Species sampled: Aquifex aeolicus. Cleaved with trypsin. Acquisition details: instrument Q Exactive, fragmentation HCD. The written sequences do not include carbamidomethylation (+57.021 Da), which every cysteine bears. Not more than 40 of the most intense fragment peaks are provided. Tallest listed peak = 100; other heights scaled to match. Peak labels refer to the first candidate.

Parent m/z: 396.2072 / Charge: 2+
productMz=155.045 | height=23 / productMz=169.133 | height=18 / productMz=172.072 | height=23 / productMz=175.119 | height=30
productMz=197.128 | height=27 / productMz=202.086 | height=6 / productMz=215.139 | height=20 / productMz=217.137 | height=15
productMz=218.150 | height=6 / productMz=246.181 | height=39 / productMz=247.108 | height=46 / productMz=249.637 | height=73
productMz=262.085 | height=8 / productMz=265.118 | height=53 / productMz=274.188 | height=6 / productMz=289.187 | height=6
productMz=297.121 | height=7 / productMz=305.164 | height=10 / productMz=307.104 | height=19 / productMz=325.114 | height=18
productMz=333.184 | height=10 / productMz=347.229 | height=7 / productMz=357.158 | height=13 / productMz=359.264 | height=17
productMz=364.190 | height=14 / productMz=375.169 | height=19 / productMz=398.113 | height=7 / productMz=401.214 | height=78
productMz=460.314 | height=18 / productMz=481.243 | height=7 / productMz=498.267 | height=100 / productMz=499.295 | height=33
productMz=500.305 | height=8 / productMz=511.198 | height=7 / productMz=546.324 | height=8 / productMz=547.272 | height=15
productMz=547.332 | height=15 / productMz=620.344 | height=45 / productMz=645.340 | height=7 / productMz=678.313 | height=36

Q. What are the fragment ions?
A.
- y2, 246.181
- y3, 359.264
- y4, 460.314
- y5, 620.344
- b2, 172.072
- b2-NH3, 155.045

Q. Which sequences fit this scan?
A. GNCTLVK - 98%